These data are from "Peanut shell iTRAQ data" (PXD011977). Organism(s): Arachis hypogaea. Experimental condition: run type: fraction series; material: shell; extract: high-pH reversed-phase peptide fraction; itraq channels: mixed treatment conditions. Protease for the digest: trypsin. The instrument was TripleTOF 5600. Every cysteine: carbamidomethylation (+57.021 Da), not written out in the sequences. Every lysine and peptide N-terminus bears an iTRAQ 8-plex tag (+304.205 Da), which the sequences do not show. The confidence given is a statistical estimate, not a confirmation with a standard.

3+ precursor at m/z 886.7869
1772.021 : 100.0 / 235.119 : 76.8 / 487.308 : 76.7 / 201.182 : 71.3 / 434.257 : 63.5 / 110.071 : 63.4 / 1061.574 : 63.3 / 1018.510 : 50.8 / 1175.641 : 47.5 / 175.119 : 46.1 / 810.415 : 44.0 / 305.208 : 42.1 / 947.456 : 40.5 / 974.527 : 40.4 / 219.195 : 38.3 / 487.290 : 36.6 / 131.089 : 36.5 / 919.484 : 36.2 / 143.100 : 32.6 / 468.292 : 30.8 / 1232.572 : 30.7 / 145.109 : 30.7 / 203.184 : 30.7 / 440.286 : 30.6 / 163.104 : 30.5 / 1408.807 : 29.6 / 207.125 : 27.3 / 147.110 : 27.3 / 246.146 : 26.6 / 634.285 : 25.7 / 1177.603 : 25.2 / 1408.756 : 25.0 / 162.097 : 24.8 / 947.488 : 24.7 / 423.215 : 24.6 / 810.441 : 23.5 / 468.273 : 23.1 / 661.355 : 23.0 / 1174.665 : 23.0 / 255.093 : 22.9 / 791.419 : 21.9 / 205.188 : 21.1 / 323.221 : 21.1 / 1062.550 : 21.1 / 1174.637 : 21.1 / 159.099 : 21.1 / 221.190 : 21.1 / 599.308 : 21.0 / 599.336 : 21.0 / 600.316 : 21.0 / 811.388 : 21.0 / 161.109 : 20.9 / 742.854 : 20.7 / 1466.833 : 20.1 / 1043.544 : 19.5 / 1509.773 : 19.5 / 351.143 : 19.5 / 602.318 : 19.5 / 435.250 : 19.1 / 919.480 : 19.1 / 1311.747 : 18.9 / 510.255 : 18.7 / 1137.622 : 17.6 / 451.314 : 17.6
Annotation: 110.071: Imm-H; 175.119: y1; 440.286: a1; 468.273: b1; 487.290: y4; 599.308: b2; 602.318: y5; 742.854: b10++; 810.415: b4; 947.456: b5; 974.527: y9; 1018.510: b6; 1043.544: y10-H2O; 1061.574: y10; 1174.637: y11; 1232.572: b8-H2O; 1408.756: y13; 1509.773: y14
Suggested sequence: YMPNHAMTPHISGTTIDAQLR
Confidence in the match: 0.99
Precursor error: +1.0 ppm
Organism: Arachis hypogaea
Precursor neutral mass: 2657.339 Da